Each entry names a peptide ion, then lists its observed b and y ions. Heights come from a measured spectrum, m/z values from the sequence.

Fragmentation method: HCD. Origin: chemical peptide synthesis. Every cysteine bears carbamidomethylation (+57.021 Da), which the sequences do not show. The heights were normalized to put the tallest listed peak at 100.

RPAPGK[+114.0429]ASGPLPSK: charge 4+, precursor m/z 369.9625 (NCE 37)
147.113 32 y1
166.102 12 y3^2
234.145 71 y2
240.140 1 b5^2
254.161 38 b2
271.171 2 y5^2
325.198 65 b3
331.198 100 y3
361.209 4 b6^2
396.727 2 b7^2
415.235 1 b12^3
422.251 3 b4
440.243 5 b8^2
444.282 7 y4
468.754 5 b9^2
479.272 21 b5
541.334 1 y5
598.356 3 y6
685.388 3 y7
721.410 8 b6
756.425 3 y8
792.448 3 b7
879.480 2 b8
936.501 2 b9

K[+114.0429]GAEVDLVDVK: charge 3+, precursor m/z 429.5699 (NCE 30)
147.113 41 y1
230.642 3 y4^2
246.181 82 y2
250.627 3 b4^2
287.184 3 y5^2
300.167 18 b2
344.697 2 y6^2
361.208 52 y3
371.204 35 b3
460.277 80 y4
500.246 100 b4
573.361 48 y5
599.315 23 b5
688.388 69 y6
714.342 45 b6
787.456 10 y7
827.426 8 b7

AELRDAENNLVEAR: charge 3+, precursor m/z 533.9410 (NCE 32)
175.119 9 y1
201.087 13 b2
237.637 3 y4^2
246.156 32 y2
294.179 1 y5^2
375.199 57 y3
393.193 2 b7^2
450.215 5 b8^2
470.272 3 b4
474.267 100 y4
507.236 11 b9^2
563.778 4 b10^2
585.299 7 b5
587.351 20 y5
643.826 2 y11^2
656.336 8 b6
700.368 8 y12^2
701.394 10 y6
764.889 2 y13^2
785.379 21 b7
815.437 3 y7
899.422 18 b8
1013.465 28 b9
1126.549 2 b10

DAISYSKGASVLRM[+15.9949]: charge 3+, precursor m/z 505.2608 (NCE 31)
166.053 28 y1
187.071 23 b2
300.155 6 b3
322.154 3 y2
387.187 2 b4
435.238 9 y3
439.250 9 y8^2
482.766 19 y9^2
534.307 4 y4
564.298 23 y10^2
607.814 100 y11^2
621.339 8 y5
664.356 31 y12^2
692.376 5 y6
749.397 29 y7
765.378 3 b7
877.492 3 y8
964.524 3 y9

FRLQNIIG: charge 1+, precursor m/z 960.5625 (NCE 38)
304.177 100 b2
417.261 59 b3
659.362 55 b5
772.446 32 b6
885.531 27 b7

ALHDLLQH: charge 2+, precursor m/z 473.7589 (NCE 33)
156.077 100 y1
185.128 4 b2
284.135 9 y2
322.187 16 b3
381.698 76 y6^2
397.219 9 y3
437.214 24 b4
438.240 8 y7^2
510.303 10 y4
550.298 26 b5
625.330 26 y5
663.382 15 b6
762.389 17 y6
791.441 4 b7

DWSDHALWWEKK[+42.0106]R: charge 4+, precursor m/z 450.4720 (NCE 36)
175.119 30 y1
237.163 8 y3^2
302.114 5 b2
345.224 42 y2
394.724 13 y5^2
432.572 20 y9^3
473.319 83 y3
487.764 19 y6^2
499.925 13 y11^3
544.306 11 y7^2
579.825 18 y8^2
602.362 100 y4
648.354 5 y9^2
705.867 3 y10^2
788.441 73 y5
974.521 25 y6
1087.605 11 y7
1158.642 4 y8

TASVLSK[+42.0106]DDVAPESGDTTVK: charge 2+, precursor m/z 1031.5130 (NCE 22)
147.113 3 y1
246.181 2 y2
347.229 2 y3
359.193 5 b4
448.277 3 y4
472.277 9 b5
559.309 3 b6
563.304 1 y5
620.325 5 y6
707.357 7 y7
729.414 6 b7
795.878 3 y15^2
836.400 1 y8
844.441 6 b8
852.420 10 y16^2
901.955 5 y17^2
933.452 100 y9
945.471 9 y18^2
958.460 1 b19^2
959.468 8 b9
1004.490 59 y10
1058.536 24 b10
1103.558 7 y11
1129.573 32 b11
1218.585 9 y12
1333.612 22 y13
1355.669 2 b13
1442.701 1 b14
1503.717 9 y14
1590.749 19 y15
1614.749 1 b16
1703.833 5 y16
1915.913 1 b19

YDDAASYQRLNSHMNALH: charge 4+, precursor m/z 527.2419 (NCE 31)
156.077 100 y1
269.161 9 y2
279.098 27 b2
340.198 4 y3
361.674 6 y6^2
394.124 14 b3
405.190 3 y7^2
440.891 1 y11^3
454.241 9 y4
465.162 1 b4
495.246 4 y12^3
524.256 19 y13^3
547.935 34 y14^3
571.614 23 y15^3
585.281 13 y5
596.804 4 y10^2
609.957 35 y16^3
613.269 2 b16^3
648.299 29 y17^3
649.294 7 b11^2
660.833 8 y11^2
722.340 4 y6
742.365 13 y12^2
785.881 45 y13^2
809.372 3 y7
821.399 28 y14^2
856.918 7 y15^2
923.415 1 y8

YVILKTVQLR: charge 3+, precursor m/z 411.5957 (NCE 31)
175.119 18 y1
263.139 19 b2
288.203 10 y2
372.740 44 y6^2
416.262 16 y3
429.282 32 y7^2
485.824 28 y8^2
515.330 25 y4
535.358 17 y9^2
616.378 100 y5
744.473 70 y6
857.557 28 y7

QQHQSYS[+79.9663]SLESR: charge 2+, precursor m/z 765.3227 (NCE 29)
175.119 19 y1
257.124 21 b2
262.151 69 y2
391.194 28 y3
394.183 45 b3
522.242 14 b4
591.310 33 y5
637.264 100 y10^2
758.308 17 y6
1008.403 42 y8
1273.521 21 y10

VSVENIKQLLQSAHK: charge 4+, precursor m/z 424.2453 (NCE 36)
147.113 26 y1
187.108 90 b2
266.161 62 y7^3
284.172 100 y2
355.209 25 y3
442.241 74 y4
526.814 18 y9^2
570.299 56 y5
583.356 6 y10^2
642.346 14 b6
683.383 69 y6
704.899 13 y12^2
770.441 5 b7
796.468 50 y7
898.499 17 b8
924.526 45 y8
1011.583 4 b9
1052.621 30 y9

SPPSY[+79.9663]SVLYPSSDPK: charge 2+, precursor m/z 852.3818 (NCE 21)
185.092 16 b2
244.166 56 y2
369.177 2 b4
612.207 9 b5
630.309 96 y6
699.239 2 b6
760.339 100 y13^2
793.373 50 y7
798.307 16 b7
808.866 27 y14^2
906.457 20 y8
911.391 38 b8
1005.525 4 y9
1074.454 55 b9
1092.557 9 y10
1335.587 3 y11
1460.598 49 b13
1519.672 21 y13